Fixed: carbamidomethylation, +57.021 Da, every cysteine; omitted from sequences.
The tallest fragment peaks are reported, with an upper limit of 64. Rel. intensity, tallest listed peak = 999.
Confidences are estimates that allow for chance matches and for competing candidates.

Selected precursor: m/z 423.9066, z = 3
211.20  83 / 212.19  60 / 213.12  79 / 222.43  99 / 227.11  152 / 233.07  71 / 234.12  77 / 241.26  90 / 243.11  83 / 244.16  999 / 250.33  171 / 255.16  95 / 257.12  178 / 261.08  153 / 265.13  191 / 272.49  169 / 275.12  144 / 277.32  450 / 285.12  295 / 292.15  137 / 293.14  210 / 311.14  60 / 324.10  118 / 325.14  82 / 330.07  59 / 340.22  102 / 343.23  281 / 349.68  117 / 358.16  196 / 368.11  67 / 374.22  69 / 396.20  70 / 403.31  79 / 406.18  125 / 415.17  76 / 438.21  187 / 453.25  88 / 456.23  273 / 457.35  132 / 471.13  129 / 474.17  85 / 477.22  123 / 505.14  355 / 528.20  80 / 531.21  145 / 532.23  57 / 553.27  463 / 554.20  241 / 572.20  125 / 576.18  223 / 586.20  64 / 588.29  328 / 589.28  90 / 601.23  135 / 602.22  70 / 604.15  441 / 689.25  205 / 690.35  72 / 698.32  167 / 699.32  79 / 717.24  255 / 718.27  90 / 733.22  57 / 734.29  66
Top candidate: RVFAGGEPLAPR (prob. 99%)
Chemical formula: C57H92N18O15; Theoretical neutral mass: 1268.6990 Da; Mass error: -0.8 ppm; Intensity explained: 27%; Cleavages seen: 7 of 11; Measured neutral mass: 1268.698 Da
Explained peaks:
277.32	y5^2+
343.23	y3
403.31	b3
438.21	y4-H2O
456.23	y4
474.17	b4
531.21	b5
532.23	b5 isotope
553.27	y5
588.29	b6
589.28	b6 isotope
717.24	b7
718.27	b7 isotope

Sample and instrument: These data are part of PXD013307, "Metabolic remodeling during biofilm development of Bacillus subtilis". Sample origin: Bacillus subtilis subsp. subtilis NCIB 3610 = ATCC 6051 = DSM 10. The sample: strain: NCIB 3610; material: pellicle biofilm cells; time: 32 h. The digestion used trypsin. Ion dissociation was performed by HCD. Fragments were measured at unit resolution, so match them within 0.5 m/z.